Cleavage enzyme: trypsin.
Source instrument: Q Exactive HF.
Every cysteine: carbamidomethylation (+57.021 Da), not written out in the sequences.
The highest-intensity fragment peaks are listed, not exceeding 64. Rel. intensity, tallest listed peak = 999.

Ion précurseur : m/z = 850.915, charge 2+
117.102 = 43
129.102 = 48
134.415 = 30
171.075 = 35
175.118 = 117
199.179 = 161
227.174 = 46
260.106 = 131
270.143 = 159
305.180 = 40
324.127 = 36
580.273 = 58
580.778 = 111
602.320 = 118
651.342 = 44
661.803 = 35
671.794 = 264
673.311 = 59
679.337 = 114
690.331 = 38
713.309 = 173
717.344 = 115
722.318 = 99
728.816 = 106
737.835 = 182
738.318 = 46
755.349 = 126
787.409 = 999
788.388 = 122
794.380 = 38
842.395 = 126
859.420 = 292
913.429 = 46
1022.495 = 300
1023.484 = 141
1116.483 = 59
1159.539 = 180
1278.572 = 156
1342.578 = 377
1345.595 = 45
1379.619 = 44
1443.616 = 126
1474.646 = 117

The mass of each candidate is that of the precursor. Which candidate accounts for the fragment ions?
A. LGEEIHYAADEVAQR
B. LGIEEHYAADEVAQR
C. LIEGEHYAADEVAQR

C

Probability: 0.99
Matched peaks: [(175.118, "y1"), (199.179, "a2"), (227.174, "b2"), (324.127, "int. GEH"), (580.273, "y10++"), (602.320, "y5"), (651.342, "a6"), (673.311, "y12++"), (679.337, "b6"), (717.344, "y6"), (728.816, "y13-H2O++"), (737.835, "y13++"), (755.349, "b14-NH3++"), (788.388, "y7"), (794.380, "y14++"), (842.395, "b7"), (859.420, "y8"), (913.429, "b8"), (1022.495, "y9"), (1159.539, "y10"), (1345.595, "y12"), (1474.646, "y13")]
Further peaks fit a co-eluting peptide: VCTPEDM[Oxidation]VGYTESAK/2 at m/z 851.87, with b2 260.106, y3 305.180, y10 1116.483, y12 1342.578, y13 1443.616